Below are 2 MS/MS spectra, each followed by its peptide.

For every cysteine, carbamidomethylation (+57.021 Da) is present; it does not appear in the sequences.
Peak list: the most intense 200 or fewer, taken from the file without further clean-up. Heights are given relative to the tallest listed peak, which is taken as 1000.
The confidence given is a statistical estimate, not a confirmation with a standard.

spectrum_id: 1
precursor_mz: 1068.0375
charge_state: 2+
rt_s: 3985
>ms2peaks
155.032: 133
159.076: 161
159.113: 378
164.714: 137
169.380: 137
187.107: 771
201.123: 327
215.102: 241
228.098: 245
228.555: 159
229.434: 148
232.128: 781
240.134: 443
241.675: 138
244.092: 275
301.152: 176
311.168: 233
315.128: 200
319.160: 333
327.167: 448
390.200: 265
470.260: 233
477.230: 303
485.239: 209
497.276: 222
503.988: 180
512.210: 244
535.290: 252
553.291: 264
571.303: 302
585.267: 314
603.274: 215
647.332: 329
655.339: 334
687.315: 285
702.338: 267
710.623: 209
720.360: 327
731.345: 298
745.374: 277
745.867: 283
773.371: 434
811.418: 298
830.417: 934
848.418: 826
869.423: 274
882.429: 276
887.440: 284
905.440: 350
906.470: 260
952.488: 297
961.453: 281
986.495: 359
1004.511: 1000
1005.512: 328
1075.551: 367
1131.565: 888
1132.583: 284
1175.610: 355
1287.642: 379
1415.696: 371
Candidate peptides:
- VSISTTMGAGVAVDQAGLSASVN, probability 0.99
Formula: C88H151N25O34S; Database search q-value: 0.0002; Order taken from the database: V1-S2, I3-M7, G8-A9, D14-A16, G17-L18, V22-N23
Peak identities: internal-SA = 159.076, a(2)+ = 159.113, b(2)+ = 187.107, internal-SI = 201.123, y(2)-NH3+ = 215.102, y(2)+ = 232.128, internal-DQ = 244.092, y(3)-H2O+ = 301.152, internal-DQA = 315.128, y(3)+ = 319.160, y(4)+ = 390.200, b(5)-H2O+ = 470.260, y(5)+ = 477.230, b(6)-H2O+ = 571.303, y(7)+ = 647.332, b(7)-H2O+ = 702.338, b(7)+ = 720.360, b(9)-H2O+ = 830.417, b(9)+ = 848.418, b(10)-H2O+ = 887.440, b(10)+ = 905.440, y(10)+ = 961.453, b(11)-H2O+ = 986.495, b(11)+ = 1004.511, b(11)+ M+1 = 1005.512, b(12)+ = 1075.551, y(12)+ = 1131.565, y(14)+ = 1287.642, y(16)+ = 1415.696

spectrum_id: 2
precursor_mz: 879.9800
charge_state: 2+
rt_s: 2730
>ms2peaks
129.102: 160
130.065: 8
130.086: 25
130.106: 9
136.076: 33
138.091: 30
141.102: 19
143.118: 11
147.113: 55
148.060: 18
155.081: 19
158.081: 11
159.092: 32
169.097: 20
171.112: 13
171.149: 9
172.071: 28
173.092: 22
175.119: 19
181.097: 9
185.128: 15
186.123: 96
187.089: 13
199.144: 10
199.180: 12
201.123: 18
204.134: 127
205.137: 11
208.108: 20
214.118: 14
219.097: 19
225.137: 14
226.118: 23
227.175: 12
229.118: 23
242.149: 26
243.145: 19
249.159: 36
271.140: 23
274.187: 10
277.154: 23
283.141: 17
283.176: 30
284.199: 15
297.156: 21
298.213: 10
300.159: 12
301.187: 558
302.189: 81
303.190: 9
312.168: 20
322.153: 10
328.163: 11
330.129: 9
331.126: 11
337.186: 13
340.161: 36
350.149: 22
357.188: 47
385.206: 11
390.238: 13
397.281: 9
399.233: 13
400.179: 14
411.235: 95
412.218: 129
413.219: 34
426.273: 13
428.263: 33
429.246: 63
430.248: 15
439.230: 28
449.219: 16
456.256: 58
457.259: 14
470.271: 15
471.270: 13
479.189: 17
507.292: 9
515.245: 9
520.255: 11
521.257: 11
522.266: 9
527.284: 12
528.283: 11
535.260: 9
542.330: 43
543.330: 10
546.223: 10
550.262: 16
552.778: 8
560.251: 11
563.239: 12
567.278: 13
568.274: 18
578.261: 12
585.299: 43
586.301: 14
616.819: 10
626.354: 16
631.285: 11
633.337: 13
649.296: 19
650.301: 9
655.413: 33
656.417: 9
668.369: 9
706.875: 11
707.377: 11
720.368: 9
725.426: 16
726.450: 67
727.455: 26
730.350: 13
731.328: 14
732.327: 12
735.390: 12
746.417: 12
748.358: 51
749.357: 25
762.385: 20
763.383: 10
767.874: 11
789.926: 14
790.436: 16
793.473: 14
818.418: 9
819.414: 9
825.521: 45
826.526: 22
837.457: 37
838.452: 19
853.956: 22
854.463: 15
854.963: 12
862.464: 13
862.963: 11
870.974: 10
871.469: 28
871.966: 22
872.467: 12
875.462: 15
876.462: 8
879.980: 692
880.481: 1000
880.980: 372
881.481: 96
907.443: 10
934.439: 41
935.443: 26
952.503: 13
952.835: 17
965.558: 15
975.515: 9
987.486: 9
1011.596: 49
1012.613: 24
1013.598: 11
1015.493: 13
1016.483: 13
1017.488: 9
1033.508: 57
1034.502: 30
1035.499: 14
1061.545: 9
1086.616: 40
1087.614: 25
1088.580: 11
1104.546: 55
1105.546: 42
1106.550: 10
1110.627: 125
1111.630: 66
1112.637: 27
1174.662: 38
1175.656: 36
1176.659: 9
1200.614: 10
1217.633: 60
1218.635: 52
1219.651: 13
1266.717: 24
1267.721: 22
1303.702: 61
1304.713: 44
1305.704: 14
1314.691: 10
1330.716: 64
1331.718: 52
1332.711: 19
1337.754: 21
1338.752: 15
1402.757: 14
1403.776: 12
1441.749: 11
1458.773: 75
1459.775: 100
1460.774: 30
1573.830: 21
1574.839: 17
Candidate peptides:
- GKGNVEYWVALIQPGK, probability 0.99
Formula: C82H127N21O22; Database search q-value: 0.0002; Order taken from the database: G1-K2
Peak identities: y(1)-H2O+ = 129.102, y(1)-NH3+ = 130.086, y(1)-H2O+ M+1 = 130.106, immonium Y = 136.076, internal-VA-CO = 143.118, y(1)+ = 147.113, internal-PG = 155.081, immonium W = 159.092, b(2)-NH3+ = 169.097, internal-VA = 171.112, internal-GN = 172.071, internal-AL = 185.128, b(2)+ = 186.123, internal-LI-CO = 199.180, internal-VE-CO = 201.123, y(2)+ = 204.134, y(2)+ M+1 = 205.137, internal-NV = 214.118, b(3)-H2O+ = 225.137, b(3)-NH3+ = 226.118, internal-LI = 227.175, internal-VE = 229.118, internal-IQ = 242.149, b(3)+ = 243.145, internal-GNV = 271.140, internal-QPG = 283.141, y(3)-H2O+ = 283.176, internal-VAL = 284.199, internal-ALI = 298.213, y(3)+ = 301.187, y(3)+ M+1 = 302.189, y(3)+ M+2 = 303.190, internal-YW-CO = 322.153, b(4)-NH3+ = 340.161, internal-YW = 350.149, b(4)+ = 357.188, internal-VALI = 397.281, internal-KGNV = 399.233, internal-GNVE = 400.179, y(4)-H2O+ = 411.235, y(4)-NH3+ = 412.218, y(4)-NH3+ M+1 = 413.219, internal-ALIQ = 426.273, a(5)+ = 428.263, y(4)+ = 429.246, y(4)+ M+1 = 430.248, b(5)-NH3+ = 439.230, internal-YWV = 449.219, b(5)+ = 456.256, b(5)+ M+1 = 457.259, internal-EYW = 479.189, internal-YWVA = 520.255, y(5)+ = 542.330, y(5)+ M+1 = 543.330, b(10)++ = 552.778, b(6)-NH3+ = 568.274, internal-VEYW = 578.261, b(6)+ = 585.299, b(6)+ M+1 = 586.301, y(6)+ = 655.413, y(6)+ M+1 = 656.417, a(7)+ = 720.368, y(7)+ = 726.450, y(7)+ M+1 = 727.455, b(7)-H2O+ = 730.350, b(7)-NH3+ = 731.328, b(7)-NH3+ M+1 = 732.327, b(7)+ = 748.358, b(7)+ M+1 = 749.357, y(8)+ = 825.521, y(8)+ M+1 = 826.526, precursor-H2O++ = 870.974, precursor-NH3++ = 871.469, precursor-NH3++ M+1 = 871.966, precursor-NH3++ M+2 = 872.467, precursor++ = 879.980, precursor++ M+1 = 880.481, precursor++ M+2 = 880.980, precursor++ M+3 = 881.481, b(8)+ = 934.439, b(8)+ M+1 = 935.443, y(9)+ = 1011.596, b(9)-H2O+ = 1015.493, b(9)-NH3+ = 1016.483, b(9)-NH3+ M+1 = 1017.488, b(9)+ = 1033.508, b(10)+ = 1104.546, b(10)+ M+1 = 1105.546, b(10)+ M+2 = 1106.550, y(10)+ = 1174.662, y(10)+ M+1 = 1175.656, y(10)+ M+2 = 1176.659, b(11)-NH3+ = 1200.614, b(11)+ = 1217.633, b(11)+ M+1 = 1218.635, y(11)+ = 1303.702, y(11)+ M+1 = 1304.713, b(12)+ = 1330.716, b(12)+ M+1 = 1331.718, b(12)+ M+2 = 1332.711, b(13)-NH3+ = 1441.749, b(13)+ = 1458.773, b(13)+ M+1 = 1459.775, b(13)+ M+2 = 1460.774, y(14)+ = 1573.830, y(14)+ M+1 = 1574.839

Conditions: Enzyme used for proteolysis: trypsin. Acquired with HCD fragmentation.